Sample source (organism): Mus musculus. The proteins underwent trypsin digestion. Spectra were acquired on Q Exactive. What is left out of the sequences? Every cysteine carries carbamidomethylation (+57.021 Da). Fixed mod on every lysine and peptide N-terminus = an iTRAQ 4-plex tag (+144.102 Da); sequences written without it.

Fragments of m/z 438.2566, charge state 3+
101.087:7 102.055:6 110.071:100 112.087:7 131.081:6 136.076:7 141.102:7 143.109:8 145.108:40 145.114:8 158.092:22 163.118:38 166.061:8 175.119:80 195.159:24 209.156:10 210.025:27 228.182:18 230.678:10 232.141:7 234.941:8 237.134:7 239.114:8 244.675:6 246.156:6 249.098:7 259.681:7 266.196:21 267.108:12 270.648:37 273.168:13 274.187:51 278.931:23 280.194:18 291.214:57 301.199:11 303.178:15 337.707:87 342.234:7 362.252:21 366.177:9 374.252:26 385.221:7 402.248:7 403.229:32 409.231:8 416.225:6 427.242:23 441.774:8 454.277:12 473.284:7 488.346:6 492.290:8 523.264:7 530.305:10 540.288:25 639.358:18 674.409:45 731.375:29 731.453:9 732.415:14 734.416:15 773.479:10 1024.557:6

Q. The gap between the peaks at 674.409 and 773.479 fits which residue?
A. The two peaks differ by 99.070; this matches valine (V), residue mass 99.068.

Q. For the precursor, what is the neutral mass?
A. Subtract 1.00728 from the m/z and multiply the result by 3: 1311.748 Da.

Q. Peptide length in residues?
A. 9 residues in total.

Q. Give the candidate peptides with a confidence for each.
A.
1. KAADVHEVR: 99%

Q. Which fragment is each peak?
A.
102.055	imm. E
110.071	imm. H
112.087	imm. R-NH3
145.108	whole tag
158.092	y1-NH3+
175.119	y1+
209.156	b1++
237.134	int. VH
239.114	int. HE-CO
244.675	b2++
249.098	int. HE-H2O
267.108	int. HE
270.648	y4++
274.187	y2+
280.194	b3++
337.707	b4++
366.177	int. VHE
385.221	y3-H2O+
403.229	y3+
488.346	b2+
523.264	y4-NH3+
540.288	y4+
639.358	y5+
674.409	b4+
773.479	b5+